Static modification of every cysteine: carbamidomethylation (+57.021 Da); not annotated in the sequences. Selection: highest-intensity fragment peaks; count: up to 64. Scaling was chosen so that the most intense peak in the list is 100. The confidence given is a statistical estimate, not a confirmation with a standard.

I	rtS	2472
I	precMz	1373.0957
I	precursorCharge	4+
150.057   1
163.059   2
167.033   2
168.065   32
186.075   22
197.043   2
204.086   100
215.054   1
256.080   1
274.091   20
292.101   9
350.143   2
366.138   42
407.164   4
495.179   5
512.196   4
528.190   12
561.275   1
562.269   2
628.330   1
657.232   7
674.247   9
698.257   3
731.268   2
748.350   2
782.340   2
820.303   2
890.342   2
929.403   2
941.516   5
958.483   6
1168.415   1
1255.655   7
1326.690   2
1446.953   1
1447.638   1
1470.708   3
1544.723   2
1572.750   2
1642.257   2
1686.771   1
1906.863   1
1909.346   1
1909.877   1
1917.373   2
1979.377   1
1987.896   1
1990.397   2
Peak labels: no assignments
Call: unidentified
Observed mass: 5488.354 Da

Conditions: Peptides were generated by digestion with trypsin. Ion dissociation was performed by HCD.